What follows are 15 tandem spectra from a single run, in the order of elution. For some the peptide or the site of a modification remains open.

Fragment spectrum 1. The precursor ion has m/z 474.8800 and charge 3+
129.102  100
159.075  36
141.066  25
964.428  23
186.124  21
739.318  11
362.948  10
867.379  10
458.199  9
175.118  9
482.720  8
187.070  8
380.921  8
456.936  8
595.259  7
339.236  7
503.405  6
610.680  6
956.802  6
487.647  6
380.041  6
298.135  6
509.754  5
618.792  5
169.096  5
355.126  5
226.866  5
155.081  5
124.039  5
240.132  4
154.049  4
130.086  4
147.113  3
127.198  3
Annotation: 175.118: y1 +R | 458.199: y4 +N(-nh3)GE | 595.259: y5 +H | 298.135: y5 2+ | 739.318: y7 +SG | 867.379: y9 +GA | 964.428: y10 +P | 482.720: y10 2+ | 618.792: y13 2+ +SGK | 187.070: b2 +GE | 159.075: a2
Top hit: GESGKPGASGHN(-nh3)GER
Probability: 0.70

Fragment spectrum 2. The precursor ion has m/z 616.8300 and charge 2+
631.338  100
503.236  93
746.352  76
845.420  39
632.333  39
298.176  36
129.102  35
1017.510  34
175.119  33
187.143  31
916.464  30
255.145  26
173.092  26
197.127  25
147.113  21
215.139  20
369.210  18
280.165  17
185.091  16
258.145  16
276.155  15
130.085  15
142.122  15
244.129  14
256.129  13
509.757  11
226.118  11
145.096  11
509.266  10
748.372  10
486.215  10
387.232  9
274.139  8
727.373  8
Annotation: 175.119: y1 +R | 503.236: y4 +PC(cam)A | 631.338: y5 +K | 746.352: y6 +D | 845.420: y7 +V | 916.464: y8 +A | 1017.510: y9 +T | 509.266: y9 2+ | 215.139: b2 +LT | 486.215: y4-NH3 | 197.127: b2-H2O | 298.176: b3-H2O | 369.210: b4-H2O | 187.143: a2 | 145.096: internal TA-CO | 173.092: internal TA | 244.129: internal DK | 256.129: internal TTA-H2O | 274.139: internal TTA
Top hit: LTTAVDKPC(cam)AR as its M+1 isotope
Probability: 0.99

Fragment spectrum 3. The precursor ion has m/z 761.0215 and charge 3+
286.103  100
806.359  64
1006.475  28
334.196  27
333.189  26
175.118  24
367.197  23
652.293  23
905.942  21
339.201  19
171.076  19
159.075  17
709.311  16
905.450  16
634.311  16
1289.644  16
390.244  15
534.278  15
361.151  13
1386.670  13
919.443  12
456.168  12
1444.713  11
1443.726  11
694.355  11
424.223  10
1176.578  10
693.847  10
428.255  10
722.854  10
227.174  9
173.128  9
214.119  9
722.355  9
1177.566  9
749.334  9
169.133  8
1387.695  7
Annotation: 175.118: y1 +R | 390.244: y3 +SK | 634.311: y5 +ED | 749.334: y6 +D | 806.359: y7 +G | 919.443: y8 +I | 1006.475: y9 +S | 1176.578: y11 +GL | 1289.644: y12 +P(ox) | 1386.670: y13 +P | 693.847: y13 2+ | 722.355: y14 2+ +G | 905.450: y18 2+ | 159.075: a2 | 286.103: internal P(ox)GD | 367.197: internal P(ox)GPV | 456.168: internal P(ox)GDP(ox)G | 694.355: y13 2+ isotope | 722.854: y14 2+ isotope
Top hit: GEP(ox)GDP(ox)GPVGPP(ox)GLSIGDEDSKR
Probability: 0.65

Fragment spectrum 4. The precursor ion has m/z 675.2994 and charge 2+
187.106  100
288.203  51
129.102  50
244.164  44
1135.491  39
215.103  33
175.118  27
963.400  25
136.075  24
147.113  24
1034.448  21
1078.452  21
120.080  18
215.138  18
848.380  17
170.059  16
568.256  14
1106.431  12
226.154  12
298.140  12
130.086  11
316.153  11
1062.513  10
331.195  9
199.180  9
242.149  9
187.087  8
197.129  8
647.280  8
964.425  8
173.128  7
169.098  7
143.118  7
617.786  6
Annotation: 147.113: y1 +K | 244.164: y2 +P | 331.195: y3 +S | 963.400: y8 | 1034.448: y9 +A | 1135.491: y10 +T | 568.256: y10 2+ | 617.786: y11 2+ +V | 215.103: b2 +DV | 316.153: b3 +T | 1106.431: b10 | 129.102: y1-H2O | 130.086: y1-NH3 | 226.154: y2-H2O | 298.140: b3-H2O | 187.106: a2 | 120.080: F immonium | 136.075: Y immonium
Top hit: DVTADFYGQSPK with a sodium ion in place of a proton (+21.982 Da) (unlocalised)
Probability: 0.90

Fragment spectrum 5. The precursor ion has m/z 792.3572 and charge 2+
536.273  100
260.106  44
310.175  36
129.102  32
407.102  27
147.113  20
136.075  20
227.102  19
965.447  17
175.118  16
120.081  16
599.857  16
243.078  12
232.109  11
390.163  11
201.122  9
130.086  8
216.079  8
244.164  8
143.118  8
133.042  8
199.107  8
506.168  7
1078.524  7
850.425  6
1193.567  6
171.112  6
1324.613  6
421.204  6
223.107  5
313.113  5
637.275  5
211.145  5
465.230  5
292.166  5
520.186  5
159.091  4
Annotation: 147.113: y1 +K | 310.175: y2 +Y | 536.273: y4 +PE | 850.425: y7 +NTV | 965.447: y8 +N(deam) | 1078.524: y9 +L | 1193.567: y10 +D | 1324.613: y11 +M | 260.106: b2 +VC(cam) | 506.168: b4 +MD | 129.102: y1-H2O | 130.086: y1-NH3 | 292.166: y2-H2O | 421.204: y3-H2O | 232.109: a2 | 199.107: internal PE-CO | 201.122: internal TV | 227.102: internal PE | 390.163: internal PEY | 407.102: internal C(cam)MD | 520.186: internal C(cam)MDL | 133.042: C(cam) immonium | 136.075: Y immonium
Top hit: VC(cam)MDLN(deam)NTVPEYK
Probability: 0.90
Alternative assignments: VC(cam)MDLNN(deam)TVPEYK, 0.05

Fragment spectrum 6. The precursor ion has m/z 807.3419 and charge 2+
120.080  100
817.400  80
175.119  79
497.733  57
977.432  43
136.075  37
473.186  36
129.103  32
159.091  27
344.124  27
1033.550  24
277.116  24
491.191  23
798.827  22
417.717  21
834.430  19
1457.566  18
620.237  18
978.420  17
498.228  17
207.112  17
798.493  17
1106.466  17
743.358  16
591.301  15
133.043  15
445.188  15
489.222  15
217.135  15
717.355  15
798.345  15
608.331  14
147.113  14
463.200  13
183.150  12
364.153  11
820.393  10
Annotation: 175.119: y1 +R | 608.331: y4 +NYR | 834.430: y6 +PE | 417.717: y6 2+ | 497.733: y7 2+ +C(cam) | 344.124: b3 +C(pyrocam)LS | 491.191: b4 +F | 620.237: b5 +E | 591.301: y4-NH3 | 817.400: y6-NH3 | 977.432: y7-NH3 | 489.222: y7-NH3 2+ | 1106.466: y8-NH3 | 473.186: b4-H2O | 463.200: a4 | 798.345: parent-H2O 2+ | 798.827: parent-NH3 2+ | 364.153: internal SFE | 120.080: F immonium | 133.043: C(cam) immonium | 136.075: Y immonium
Top hit: C(pyrocam)LSFEC(cam)PENYRR
Probability: 0.70

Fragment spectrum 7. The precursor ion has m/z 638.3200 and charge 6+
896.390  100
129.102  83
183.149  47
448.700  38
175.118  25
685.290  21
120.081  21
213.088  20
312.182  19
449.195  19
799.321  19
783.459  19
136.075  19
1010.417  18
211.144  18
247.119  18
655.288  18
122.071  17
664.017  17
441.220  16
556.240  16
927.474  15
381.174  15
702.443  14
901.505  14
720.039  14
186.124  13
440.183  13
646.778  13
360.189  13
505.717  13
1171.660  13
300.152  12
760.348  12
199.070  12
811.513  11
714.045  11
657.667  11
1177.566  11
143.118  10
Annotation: 175.118: y1 +R | 312.182: y2 +H | 441.220: y3 +E | 556.240: y4 +D | 685.290: y5 +E | 799.321: y6 +N | 896.390: y7 +P | 448.700: y7 2+ | 1010.417: y8 +N | 505.717: y8 2+ | 655.288: y11 2+ +EGL | 760.348: y13 2+ +PI | 440.183: y7-NH3 2+ | 646.778: y11-NH3 2+ | 183.149: internal LP-CO | 186.124: internal GK | 211.144: internal LP | 213.088: internal PD | 300.152: internal IEG | 360.189: internal PVY | 120.081: F immonium | 136.075: Y immonium
Top hit: EGKPVYISLPHFLHASPDVSEPIEGLNPNEDEHR as its M+2 isotope
Probability: 0.90

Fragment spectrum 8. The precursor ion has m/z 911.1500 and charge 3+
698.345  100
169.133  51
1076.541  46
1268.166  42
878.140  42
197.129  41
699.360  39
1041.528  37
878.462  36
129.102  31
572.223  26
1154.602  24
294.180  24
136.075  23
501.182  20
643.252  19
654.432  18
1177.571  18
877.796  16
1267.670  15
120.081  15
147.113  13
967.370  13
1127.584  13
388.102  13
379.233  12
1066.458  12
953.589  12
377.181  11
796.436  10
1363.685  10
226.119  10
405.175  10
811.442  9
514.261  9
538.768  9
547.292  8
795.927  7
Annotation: 147.113: y1 +K | 514.261: y4 +GYF | 698.345: y6 +PS | 811.442: y7 +I | 1041.528: y9 +ET | 1154.602: y10 +I | 699.360: y12 2+ +N(deam)K | 1127.584: y19 2+ | 1268.166: y22 2+ +PAI | 197.129: b2 +VP | 294.180: b3 +P | 129.102: y1-H2O | 169.133: a2 | 379.233: internal PPAI | 405.175: internal PSGY | 120.081: F immonium | 136.075: Y immonium
Top hit: VPPAIHQLYLDSN(deam)KIETIPSGYFK
Probability: 0.45
Alternative assignments: VPPAIHQLYLDSNKIETIPSGYFK as its M+1 isotope, 0.25; VPPAIHQ(deam)LYLDSNKIETIPSGYFK, 0.10

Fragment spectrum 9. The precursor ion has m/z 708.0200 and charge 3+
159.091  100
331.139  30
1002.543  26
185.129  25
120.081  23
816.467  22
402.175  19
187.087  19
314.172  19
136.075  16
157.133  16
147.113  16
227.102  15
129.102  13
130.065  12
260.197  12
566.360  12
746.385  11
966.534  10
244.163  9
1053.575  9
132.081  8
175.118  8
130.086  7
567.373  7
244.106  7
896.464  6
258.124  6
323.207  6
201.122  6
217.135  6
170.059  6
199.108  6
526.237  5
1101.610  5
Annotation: 147.113: y1 +K | 260.197: y2 +L | 966.534: y8 | 1053.575: y9 +S | 746.385: y13 2+ | 331.139: b3 +SGW | 402.175: b4 +A | 129.102: y1-H2O | 130.086: y1-NH3 | 157.133: internal AI-CO | 185.129: internal AI | 199.108: internal PT | 244.106: internal GW | 258.124: internal WA | 526.237: internal PFGHS | 120.081: F immonium | 136.075: Y immonium | 159.091: W immonium
Top hit: SGWAIDPFGHSPTMTYLLK as its M+1 isotope
Probability: 0.90

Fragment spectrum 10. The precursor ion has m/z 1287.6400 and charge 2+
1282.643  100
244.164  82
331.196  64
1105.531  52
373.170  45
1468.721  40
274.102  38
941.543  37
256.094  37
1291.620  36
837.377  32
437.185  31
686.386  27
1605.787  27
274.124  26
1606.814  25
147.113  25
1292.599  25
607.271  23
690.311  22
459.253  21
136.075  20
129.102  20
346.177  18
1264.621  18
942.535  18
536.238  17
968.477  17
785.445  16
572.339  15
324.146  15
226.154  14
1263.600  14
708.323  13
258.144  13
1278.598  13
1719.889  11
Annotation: 147.113: y1 +K | 244.164: y2 +P | 331.196: y3 +S | 459.253: y4 +Q | 572.339: y5 +L | 686.386: y6 +N | 785.445: y7 +V | 941.543: y9 +GV | 1282.643: y12 +PED | 1468.721: y13 +W | 1605.787: y14 +H | 274.102: b3 +DSA | 373.170: b4 +V | 536.238: b5 +Y | 607.271: b6 +A | 708.323: b7 +T | 968.477: b9 +FL | 1105.531: b10 +H | 1291.620: b11 +W | 129.102: y1-H2O | 226.154: y2-H2O | 256.094: b3-H2O | 690.311: b7-H2O | 837.377: b8-H2O | 258.144: internal SAV | 324.146: internal HW | 136.075: Y immonium
Top hit: DSAVYATFLHWPEDGVVNLQSPK as its M+1 isotope
Probability: 0.99

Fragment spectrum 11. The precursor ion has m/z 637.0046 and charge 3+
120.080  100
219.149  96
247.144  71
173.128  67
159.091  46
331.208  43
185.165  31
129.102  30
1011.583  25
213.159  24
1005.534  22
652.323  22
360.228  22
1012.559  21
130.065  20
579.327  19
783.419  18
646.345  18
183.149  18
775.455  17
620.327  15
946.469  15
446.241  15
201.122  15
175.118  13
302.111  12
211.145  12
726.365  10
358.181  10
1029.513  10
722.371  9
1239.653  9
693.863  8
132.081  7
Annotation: 175.118: y1 +R | 331.208: y3 +GV | 446.241: y4 +N(deam) | 646.345: y6 +SL | 783.419: y7 +H | 946.469: y8 +Y | 652.323: y11 2+ +PLM(ox) | 247.144: b2 +FV | 360.228: b3 +L | 1029.513: y9-CH4SO | 620.327: y11-CH4SO 2+ | 219.149: a2 | 173.128: internal SL-CO | 183.149: internal PL-CO | 185.165: internal VL-CO | 201.122: internal SL | 211.145: internal PL | 213.159: internal VL | 358.181: internal PLM(ox) | 120.080: F immonium
Top hit: FVLVFPLM(ox)YHSLN(deam)GVR
Probability: 0.85
Alternative assignments: FVLVFP(ox)LMYHSLN(deam)GVR, 0.10

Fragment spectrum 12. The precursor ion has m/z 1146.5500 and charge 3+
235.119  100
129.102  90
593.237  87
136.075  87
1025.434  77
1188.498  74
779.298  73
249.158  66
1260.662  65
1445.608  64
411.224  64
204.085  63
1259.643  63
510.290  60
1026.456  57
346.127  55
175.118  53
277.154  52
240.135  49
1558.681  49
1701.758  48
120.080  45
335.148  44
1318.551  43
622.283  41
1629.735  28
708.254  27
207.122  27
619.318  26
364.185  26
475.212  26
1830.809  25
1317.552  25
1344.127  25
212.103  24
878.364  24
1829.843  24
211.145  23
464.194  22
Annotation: 175.118: y1 +R | 335.148: y2 +C(cam) | 464.194: y3 +E | 593.237: y4 +E | 708.254: y5 +D | 779.298: y6 +A | 878.364: y7 +V | 1025.434: y8 +F | 1188.498: y9 +Y | 1317.552: y10 +E | 1445.608: y11 +Q | 1558.681: y12 +L | 1629.735: y13 +A | 277.154: b2 +LY | 364.185: b3 +S | 622.283: b5 +EE | 1259.643: b11 | 346.127: y5-NH3 2+ | 475.212: b4-H2O | 249.158: a2 | 207.122: internal PH-CO | 211.145: internal PL | 235.119: internal PH | 411.224: internal PLEA | 510.290: internal PLEAV | 619.318: internal PHLEAA | 120.080: F immonium | 136.075: Y immonium | 1318.551: y10 isotope
Top hit: LYSEEKPLEAVPHLEAALQEYFVADEEC(cam)R as its M+2 isotope
Probability: 0.98

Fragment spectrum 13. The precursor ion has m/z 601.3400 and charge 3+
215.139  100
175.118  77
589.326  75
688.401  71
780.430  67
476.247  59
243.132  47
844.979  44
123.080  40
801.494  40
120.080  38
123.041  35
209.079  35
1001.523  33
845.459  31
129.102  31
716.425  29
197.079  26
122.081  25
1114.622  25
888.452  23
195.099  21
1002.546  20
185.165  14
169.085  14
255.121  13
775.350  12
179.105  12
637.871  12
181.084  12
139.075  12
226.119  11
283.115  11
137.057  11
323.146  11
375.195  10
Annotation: 175.118: y1 +R | 375.195: y3 +AE | 476.247: y4 +T | 589.326: y5 +L | 688.401: y6 +V | 801.494: y7 +I | 780.430: y14 2+ | 844.979: y15 2+ +E | 243.132: b2 +IE | 775.350: b7 | 888.452: b8 +L | 1001.523: b9 +L | 1114.622: b10 +I | 215.139: a2 | 226.119: internal PQ
Top hit: IEEGVPQLLIVLTAER, carrying a sodium ion in place of a proton (+21.982 Da) at an undetermined site
Probability: 0.90

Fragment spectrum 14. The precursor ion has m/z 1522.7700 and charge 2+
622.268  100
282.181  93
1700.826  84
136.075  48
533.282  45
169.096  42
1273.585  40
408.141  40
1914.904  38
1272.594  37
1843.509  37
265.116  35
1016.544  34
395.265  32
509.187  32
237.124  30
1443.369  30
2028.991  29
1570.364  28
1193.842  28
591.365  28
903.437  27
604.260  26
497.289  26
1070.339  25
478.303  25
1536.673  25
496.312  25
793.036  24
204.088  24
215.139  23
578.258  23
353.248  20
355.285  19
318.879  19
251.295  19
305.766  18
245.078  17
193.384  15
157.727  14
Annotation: 533.282: y5 | 1273.585: y11 | 1914.904: y17 | 215.139: b2 +IT | 622.268: b5 +YED | 903.437: b8 +LPA | 1016.544: b9 +I | 604.260: b5-H2O | 282.181: internal LPA | 395.265: internal LPAI | 408.141: internal YED | 496.312: internal PAIIT | 509.187: internal TYED | 136.075: Y immonium
Top hit: ITYEDLPAIITIQDAINNN(deam)SFYGSEIK as its M+1 isotope
Probability: 0.15
Alternative assignments: ITYEDLPAIITIQDAINN(deam)NSFYGSEIK as its M+1 isotope, 0.15; ITYEDLPAIITIQ(deam)DAINNNSFYGSEIK as its M+1 isotope, 0.10; ITYEDLPAIITIQDAIN(deam)NNSFYGSEIK as its M+1 isotope, 0.10

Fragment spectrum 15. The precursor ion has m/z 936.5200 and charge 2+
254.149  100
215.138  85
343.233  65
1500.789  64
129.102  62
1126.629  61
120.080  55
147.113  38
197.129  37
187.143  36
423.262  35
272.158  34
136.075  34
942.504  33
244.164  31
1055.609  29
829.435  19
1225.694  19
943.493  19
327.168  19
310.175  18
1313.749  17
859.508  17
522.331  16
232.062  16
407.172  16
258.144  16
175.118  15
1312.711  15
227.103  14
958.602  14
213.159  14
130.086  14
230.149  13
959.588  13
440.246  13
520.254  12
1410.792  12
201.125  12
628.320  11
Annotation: 147.113: y1 +K | 310.175: y2 +Y | 423.262: y3 +L | 522.331: y4 +V | 829.435: y6 +C(cam)F | 942.504: y7 +L | 1055.609: y8 +L | 1126.629: y9 +A | 1225.694: y10 +V | 1312.711: y11 +S | 1500.789: y13 +ST | 215.138: b2 +IT | 272.158: b3 +G | 129.102: y1-H2O | 130.086: y1-NH3 | 197.129: b2-H2O | 254.149: b3-H2O | 440.246: b5-H2O | 628.320: b7-H2O | 187.143: a2 | 244.164: a3 | 213.159: internal VL | 258.144: internal TGV | 407.172: internal C(cam)FV | 520.254: internal LC(cam)FV | 120.080: F immonium | 136.075: Y immonium
Top hit: ITGVSTSVALLC(cam)FVLYK as its M+1 isotope
Probability: 0.99

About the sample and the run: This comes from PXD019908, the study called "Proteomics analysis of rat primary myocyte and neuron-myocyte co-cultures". The sample under study is from Rattus norvegicus. The study asks how sympathetic neurons affect cardiomyocyte network dynamics and conduction, using neonatal rat cardiomyocyte monocultures and sympathetic stellate neuron–cardiomyocyte co-cultures. Label-free proteomics compared co-cultures with myocyte monocultures. Only the co-culture runs are in this set. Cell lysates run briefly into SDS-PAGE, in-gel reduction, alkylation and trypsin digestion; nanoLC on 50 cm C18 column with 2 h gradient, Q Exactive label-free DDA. The proteins were cleaved with trypsin. Instrument | Q Exactive.